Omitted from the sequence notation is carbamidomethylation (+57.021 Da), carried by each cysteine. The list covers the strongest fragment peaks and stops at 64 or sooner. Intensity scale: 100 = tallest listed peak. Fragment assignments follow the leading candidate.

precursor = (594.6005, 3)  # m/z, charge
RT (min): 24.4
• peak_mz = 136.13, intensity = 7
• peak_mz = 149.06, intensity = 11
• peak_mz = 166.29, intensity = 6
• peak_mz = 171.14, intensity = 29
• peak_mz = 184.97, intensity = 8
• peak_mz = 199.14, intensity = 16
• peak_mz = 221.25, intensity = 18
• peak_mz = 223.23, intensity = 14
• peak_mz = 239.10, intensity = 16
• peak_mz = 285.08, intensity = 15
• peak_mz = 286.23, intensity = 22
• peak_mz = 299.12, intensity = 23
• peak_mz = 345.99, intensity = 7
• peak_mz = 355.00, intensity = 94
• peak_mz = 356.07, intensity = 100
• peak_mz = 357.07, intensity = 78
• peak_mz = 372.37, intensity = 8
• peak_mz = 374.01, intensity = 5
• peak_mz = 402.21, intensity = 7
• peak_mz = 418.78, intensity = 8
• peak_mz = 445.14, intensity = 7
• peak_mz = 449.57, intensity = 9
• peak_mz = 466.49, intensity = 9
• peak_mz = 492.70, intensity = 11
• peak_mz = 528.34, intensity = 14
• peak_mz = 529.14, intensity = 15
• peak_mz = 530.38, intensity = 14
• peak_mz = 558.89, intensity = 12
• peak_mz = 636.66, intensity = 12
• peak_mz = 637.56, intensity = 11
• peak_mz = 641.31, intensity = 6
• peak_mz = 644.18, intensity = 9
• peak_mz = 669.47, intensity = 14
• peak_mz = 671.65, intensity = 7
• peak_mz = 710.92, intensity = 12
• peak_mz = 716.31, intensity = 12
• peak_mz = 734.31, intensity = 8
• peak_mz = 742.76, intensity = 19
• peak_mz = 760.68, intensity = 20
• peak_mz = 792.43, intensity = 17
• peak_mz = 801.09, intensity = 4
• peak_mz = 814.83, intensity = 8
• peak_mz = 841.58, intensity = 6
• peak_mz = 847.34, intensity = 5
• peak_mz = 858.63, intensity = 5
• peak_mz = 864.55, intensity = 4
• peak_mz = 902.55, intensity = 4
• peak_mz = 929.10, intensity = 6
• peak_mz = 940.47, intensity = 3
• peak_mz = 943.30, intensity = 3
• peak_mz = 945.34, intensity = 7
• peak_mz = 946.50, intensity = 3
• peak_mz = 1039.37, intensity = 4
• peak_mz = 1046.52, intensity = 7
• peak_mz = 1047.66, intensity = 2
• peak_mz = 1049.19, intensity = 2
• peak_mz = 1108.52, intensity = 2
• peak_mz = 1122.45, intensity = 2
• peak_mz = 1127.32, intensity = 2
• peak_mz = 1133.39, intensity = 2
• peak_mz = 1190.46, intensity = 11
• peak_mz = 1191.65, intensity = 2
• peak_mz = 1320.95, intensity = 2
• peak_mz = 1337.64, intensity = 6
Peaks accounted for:
y5	644.18
y6²⁺ +V	372.37
y8 +SD	945.34
y9 +T	1046.52
y10 +S	1133.39
y11 +G	1190.46
y12 +M(ox)	1337.64
y12²⁺	669.47
y13²⁺ +M(ox)	742.76
y14²⁺ +V	792.43
b2 +VV	199.14
b4 +VM(ox)	445.14
b4²⁺	223.23
b10	1039.37
a2	171.14
y8 M+1	946.50
y9 M+1	1047.66
Rank 1: VVVM(ox)M(ox)GSTSDVAHCEK, 99%
Mass error: +0.2 ppm; Intensity explained: 21%; Backbone bonds with an ion: 9 of 15; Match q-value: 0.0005; Protein match: Bifunctional phosphoribosylaminoimidazole carboxylase/phosphoribosylaminoimidazole succinocarboxamide synthetase isoform X1 (paics, A0AB32TF25); Neutral mass: 1780.780 Da

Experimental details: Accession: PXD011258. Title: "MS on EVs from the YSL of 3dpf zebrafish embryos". The sample was sourced from Danio rerio. Experimental condition: material: extracellular vesicles. The enzyme used for digestion was trypsin. Instrument used: LTQ Orbitrap. Fragmentation used: HCD. MS2 resolution: low (0.5 m/z tolerance).